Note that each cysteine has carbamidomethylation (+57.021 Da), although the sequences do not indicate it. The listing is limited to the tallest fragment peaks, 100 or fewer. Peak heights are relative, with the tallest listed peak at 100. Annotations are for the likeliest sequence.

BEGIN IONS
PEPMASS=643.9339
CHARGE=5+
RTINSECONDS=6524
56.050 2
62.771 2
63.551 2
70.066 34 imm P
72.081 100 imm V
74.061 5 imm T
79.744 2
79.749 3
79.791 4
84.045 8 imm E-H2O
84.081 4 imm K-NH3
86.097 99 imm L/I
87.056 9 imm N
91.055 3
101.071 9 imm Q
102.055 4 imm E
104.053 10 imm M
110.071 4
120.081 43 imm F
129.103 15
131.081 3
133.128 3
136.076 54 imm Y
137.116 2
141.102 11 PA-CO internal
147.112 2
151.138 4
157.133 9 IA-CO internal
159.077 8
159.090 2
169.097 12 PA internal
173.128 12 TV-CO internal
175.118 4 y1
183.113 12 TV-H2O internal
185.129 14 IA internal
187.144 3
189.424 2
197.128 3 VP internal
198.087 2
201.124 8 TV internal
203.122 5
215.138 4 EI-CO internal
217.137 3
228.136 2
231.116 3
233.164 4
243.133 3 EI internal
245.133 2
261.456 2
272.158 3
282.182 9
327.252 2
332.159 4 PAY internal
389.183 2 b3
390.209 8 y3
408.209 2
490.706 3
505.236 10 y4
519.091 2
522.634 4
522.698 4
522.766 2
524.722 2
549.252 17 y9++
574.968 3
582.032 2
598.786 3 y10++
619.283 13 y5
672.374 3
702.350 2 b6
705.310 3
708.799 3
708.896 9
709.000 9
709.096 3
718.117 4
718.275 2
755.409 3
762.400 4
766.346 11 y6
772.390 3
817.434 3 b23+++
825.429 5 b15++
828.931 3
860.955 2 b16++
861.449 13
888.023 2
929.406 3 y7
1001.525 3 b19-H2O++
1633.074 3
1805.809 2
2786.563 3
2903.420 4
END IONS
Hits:
1) MKEIAEAYLGKTVTNAVVTVPAYFNDSQR, probable, 90%
Elemental formula: C143H227N37O45S
Precursor error: -0.0 ppm
Protein: Heat shock cognate 71 kDa protein (HSPA8, P11142)
Location: 127-155
Taxon: Homo sapiens
Observed mass: 3214.633 Da
Residues whose order the peaks leave open: M1-E3, I4-E6, A7-N15, V17-T19, P21-A22, S27-Q28

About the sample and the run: Material from Homo sapiens was analysed. The proteins had been digested by trypsin. The method of fragmentation was HCD.